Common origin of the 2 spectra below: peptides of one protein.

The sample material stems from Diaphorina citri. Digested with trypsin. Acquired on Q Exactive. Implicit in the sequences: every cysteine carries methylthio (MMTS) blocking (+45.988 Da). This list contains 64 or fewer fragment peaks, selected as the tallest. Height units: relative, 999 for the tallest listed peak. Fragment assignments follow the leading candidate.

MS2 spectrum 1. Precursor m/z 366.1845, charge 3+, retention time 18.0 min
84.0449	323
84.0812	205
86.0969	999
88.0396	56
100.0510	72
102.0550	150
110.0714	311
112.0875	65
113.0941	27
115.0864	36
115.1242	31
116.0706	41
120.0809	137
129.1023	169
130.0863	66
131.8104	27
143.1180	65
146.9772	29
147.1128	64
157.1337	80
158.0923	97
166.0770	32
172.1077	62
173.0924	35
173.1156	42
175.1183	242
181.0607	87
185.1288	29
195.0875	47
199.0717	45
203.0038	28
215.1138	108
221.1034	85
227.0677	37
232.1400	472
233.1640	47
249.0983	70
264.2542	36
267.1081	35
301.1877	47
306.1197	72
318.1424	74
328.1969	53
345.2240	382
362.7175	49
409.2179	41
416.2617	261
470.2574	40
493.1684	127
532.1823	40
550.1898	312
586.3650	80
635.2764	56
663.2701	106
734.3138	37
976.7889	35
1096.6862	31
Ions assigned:
175.1183 y1
232.1400 y2
345.2240 y3
173.1156 y3^2
416.2617 y4
586.3650 y6
158.0923 y1-17
215.1138 y2-17
328.1969 y3-17
227.0677 b2-18
493.1684 b4-18
550.1898 b5-18
663.2701 b6-18
734.3138 b7-18
102.0550 a1
157.1337 internal LA-28
185.1288 internal LA
195.0875 internal HG
249.0983 internal EH-18
267.1081 internal EH
84.0449 Imm-E-18
86.0969 Imm-L/I
88.0396 Imm-D
110.0714 Imm-H
112.0875 Imm-R-17
Matches:
1. EDEHGLALGR [99%]

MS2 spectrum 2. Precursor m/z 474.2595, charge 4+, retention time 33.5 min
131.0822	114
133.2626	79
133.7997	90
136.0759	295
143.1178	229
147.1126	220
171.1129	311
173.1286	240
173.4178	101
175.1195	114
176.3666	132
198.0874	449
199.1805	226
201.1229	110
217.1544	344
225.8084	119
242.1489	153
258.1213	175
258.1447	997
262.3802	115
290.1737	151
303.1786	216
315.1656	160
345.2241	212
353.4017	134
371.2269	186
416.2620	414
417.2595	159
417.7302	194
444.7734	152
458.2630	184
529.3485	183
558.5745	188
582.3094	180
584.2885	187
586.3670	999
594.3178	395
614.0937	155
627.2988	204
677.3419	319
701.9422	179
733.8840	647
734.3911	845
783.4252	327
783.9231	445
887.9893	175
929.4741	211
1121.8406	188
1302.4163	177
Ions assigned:
175.1195 y1
345.2241 y3
416.2620 y4
529.3485 y5
586.3670 y6
677.3419 y12^2
733.8840 y13^2
783.4252 y14^2
594.3178 y17^3
171.1129 b2
258.1447 b3
417.7302 y8-18^2
143.1178 a2
242.1489 internal GLA
315.1656 internal GSAV
371.2269 internal SAVI
734.3911 y13^2 M+1
783.9231 y14^2 M+1
Matches:
1. LGSAVITREDEHGLALGR [99%]

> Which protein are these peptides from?
Delta-1-pyrroline-5-carboxylate synthase (LOC103511889, A0A3Q0J2Y8).

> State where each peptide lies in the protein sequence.
LGSAVITREDEHGLALGR (94-111), EDEHGLALGR (102-111).

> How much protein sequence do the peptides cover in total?
Covered: 18 of 738 residues = 2%.